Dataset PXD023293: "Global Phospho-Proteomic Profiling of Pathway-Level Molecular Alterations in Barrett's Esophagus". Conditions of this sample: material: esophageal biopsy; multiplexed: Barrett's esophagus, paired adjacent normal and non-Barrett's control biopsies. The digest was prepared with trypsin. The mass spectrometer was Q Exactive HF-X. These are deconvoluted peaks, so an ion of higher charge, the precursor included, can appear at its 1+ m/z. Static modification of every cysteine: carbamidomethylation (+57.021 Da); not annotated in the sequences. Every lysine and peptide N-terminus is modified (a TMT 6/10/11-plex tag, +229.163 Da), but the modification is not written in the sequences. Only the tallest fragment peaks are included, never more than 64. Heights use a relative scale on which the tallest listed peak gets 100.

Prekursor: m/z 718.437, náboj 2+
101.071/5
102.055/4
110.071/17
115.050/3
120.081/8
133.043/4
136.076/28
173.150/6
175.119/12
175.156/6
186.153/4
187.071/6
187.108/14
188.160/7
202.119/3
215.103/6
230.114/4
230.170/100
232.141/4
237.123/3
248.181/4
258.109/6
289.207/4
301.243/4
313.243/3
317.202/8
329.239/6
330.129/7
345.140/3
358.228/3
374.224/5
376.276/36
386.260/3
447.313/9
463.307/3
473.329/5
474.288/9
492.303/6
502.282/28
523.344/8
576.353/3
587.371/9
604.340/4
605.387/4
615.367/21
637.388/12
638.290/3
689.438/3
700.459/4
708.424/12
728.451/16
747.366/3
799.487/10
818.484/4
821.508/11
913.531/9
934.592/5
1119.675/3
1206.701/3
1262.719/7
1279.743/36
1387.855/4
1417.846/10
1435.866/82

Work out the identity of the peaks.
y1 = 376.276, y2 = 523.344, y3 = 637.388, y4 = 708.424, y5 = 821.508, y6 = 934.592, y8 = 1119.675, b1 = 317.202, b2 = 374.224, b3 = 502.282, b4 = 615.367, b5 = 728.451, b6 = 799.487, b7 = 913.531, a1 = 289.207, a3 = 474.288, a4 = 587.371, a5 = 700.459, precursor = 1435.866, imm. Q = 101.071, imm. F = 120.081, cleaved tag = 230.170

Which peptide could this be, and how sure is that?
SGQILANFK (confidence 99%)

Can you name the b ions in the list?
b1, b2, b3, b4, b5, b6 and b7.

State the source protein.
Trifunctional enzyme subunit beta, mitochondrial (HADHB, P55084), residues 383 to 391.

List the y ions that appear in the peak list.
y1, y2, y3, y4, y5, y6 and y8.

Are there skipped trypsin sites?
Zero missed sites.